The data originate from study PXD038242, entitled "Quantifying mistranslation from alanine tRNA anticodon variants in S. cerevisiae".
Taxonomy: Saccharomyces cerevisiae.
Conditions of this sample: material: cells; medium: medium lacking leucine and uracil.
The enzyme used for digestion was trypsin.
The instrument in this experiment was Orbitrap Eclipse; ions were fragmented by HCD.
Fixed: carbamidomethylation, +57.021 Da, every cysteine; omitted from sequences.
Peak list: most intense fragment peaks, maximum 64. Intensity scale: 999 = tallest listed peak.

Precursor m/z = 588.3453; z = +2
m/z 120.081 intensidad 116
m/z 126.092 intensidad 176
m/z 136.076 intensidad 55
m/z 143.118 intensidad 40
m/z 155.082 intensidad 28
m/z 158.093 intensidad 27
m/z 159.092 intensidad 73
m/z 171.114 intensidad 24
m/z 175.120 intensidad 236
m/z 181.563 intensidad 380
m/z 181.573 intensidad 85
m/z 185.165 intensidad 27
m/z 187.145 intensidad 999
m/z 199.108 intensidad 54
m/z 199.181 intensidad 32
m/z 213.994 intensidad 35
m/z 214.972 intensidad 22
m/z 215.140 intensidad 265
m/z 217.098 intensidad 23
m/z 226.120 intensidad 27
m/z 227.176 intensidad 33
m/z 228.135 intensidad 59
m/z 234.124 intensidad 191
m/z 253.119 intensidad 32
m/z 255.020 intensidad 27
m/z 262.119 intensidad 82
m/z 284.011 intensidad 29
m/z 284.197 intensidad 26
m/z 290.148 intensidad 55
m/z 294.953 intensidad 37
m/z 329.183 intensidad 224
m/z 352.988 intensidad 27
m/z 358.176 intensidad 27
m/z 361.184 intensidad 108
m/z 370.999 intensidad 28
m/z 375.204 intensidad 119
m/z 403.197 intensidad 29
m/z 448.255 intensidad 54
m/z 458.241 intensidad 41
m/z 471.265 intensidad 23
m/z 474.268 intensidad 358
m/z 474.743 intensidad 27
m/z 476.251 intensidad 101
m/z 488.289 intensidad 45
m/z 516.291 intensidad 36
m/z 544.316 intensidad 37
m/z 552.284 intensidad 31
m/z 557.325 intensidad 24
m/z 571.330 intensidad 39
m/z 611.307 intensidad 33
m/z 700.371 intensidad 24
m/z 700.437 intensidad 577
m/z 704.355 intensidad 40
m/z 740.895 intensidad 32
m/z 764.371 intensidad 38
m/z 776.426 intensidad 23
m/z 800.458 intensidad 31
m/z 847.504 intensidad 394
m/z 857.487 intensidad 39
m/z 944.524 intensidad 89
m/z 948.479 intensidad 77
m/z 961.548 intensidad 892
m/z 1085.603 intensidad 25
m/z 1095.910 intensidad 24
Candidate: TLNFLILADR
Match confidence: 99%
Runners-up: none close
Modifications: none; Calculated monoisotopic mass: 1174.6710 Da; Precursor error: +4.3 ppm; Matched intensity: 73%; Bonds covered: 7 of 9; Protein: GPI-anchored wall transfer protein 1 (GWT1, P47026); Species: Saccharomyces cerevisiae
Fragment matches: imm F 120.081, y1-NH3 158.093, y1 175.120, a2 187.145, internal-LI-CO 199.181, b2 215.140, internal-LI 227.176, internal-LN 228.135, internal-NF-CO 234.124, internal-NF 262.119, y2 290.148, b3 329.183, y3 361.184, internal-LNF 375.204, a4 448.255, b4-H2O 458.241, y4 474.268, b4 476.251, internal-LNFL 488.289, b5-H2O 571.330, y6 700.437, y7 847.504, y8-NH3 944.524, y8 961.548